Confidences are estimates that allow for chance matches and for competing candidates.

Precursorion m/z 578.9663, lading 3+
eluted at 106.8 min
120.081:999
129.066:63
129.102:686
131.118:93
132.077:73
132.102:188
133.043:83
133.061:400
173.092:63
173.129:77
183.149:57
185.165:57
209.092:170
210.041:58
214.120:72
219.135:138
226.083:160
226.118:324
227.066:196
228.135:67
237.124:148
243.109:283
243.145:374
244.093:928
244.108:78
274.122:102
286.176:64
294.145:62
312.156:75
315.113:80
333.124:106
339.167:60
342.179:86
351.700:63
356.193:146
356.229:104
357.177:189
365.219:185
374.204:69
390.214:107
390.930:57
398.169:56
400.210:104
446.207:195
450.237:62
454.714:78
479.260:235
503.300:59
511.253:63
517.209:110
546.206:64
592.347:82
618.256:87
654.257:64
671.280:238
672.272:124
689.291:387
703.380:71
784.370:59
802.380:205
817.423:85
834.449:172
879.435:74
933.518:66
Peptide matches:
#1 DQLC(+57.02)TALVNQLNKFA (prob. 99%)
Theoretical neutral mass: 1733.8771 Da
Error: +0.0 ppm
Matched intensity: 67%
Backbone bonds with an ion: 11 of 14
Precursor neutral mass: 1733.877 Da
Peak labels:
120.081 → Imm-F
133.043 → Imm-C(cam)
173.092 → internal TA
214.120 → internal VN
226.083 → b2-H2O
227.066 → b2-NH3
228.135 → internal LN
237.124 → y2
243.109 → internal NQ
243.145 → internal NK
244.093 → b2
274.122 → internal LC(+57.02)
286.176 → internal TAL
315.113 → internal C(+57.02)TA-H2O
333.124 → internal C(+57.02)TA
339.167 → b3-H2O
342.179 → internal VNQ
356.193 → internal NQL
356.229 → internal LNK
357.177 → b3
365.219 → y3
390.214 → internal NKF
446.207 → internal LC(+57.02)TA
479.260 → y4
503.300 → internal LNKF
517.209 → b4
592.347 → y5
618.256 → b5
671.280 → b6-H2O
672.272 → b6-NH3
689.291 → b6
703.380 → y6-NH3
784.370 → b7-H2O
802.380 → b7
817.423 → y7-NH3
834.449 → y7
933.518 → y8

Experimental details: The proteins had been digested by Asp-N. Instrument and fragmentation method: Orbitrap Exploris 480, HCD.